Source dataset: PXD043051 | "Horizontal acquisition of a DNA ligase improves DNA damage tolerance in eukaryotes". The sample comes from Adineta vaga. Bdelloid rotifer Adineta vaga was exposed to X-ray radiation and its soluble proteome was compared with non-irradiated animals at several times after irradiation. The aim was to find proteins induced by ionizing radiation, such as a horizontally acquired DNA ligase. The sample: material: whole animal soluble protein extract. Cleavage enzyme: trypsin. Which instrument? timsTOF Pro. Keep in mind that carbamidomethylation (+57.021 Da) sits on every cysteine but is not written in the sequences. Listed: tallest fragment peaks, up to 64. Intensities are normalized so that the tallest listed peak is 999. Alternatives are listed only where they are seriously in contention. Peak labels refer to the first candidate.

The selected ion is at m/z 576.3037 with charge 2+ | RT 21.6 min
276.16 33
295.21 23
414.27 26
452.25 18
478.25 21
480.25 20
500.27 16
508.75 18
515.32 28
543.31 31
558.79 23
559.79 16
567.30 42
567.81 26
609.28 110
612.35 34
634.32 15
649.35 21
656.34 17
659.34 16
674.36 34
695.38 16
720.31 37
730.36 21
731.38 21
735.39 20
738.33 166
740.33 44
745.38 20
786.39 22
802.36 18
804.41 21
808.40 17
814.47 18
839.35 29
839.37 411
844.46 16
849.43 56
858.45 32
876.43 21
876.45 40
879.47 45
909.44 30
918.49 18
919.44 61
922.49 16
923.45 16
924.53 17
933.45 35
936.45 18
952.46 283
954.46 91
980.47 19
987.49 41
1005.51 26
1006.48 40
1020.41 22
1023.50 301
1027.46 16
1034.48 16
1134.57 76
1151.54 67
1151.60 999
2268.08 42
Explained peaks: y4 (478.25), y5 +M (609.28), y6 +E (738.33), y7 +T (839.37), y8 +L (952.46), y9 +A (1023.50), b4 (414.27), b5 +E (543.31), b6 +M (674.36), b7 +A (745.38), b8 +M (876.43), y6-H2O (720.31), y9-NH3 (1006.48), b3-H2O (295.21), b6-H2O (656.34), b9-H2O^2 (480.25), a5 (515.32), parent-H2O^2 (567.30), parent (1151.60)
Best candidate: KALTEMAMTR [0.99]
Modifications: none; Elemental formula: C47H86N14O15S2; Error: +7.8 ppm; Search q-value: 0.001; Precursor neutral mass: 1150.593 Da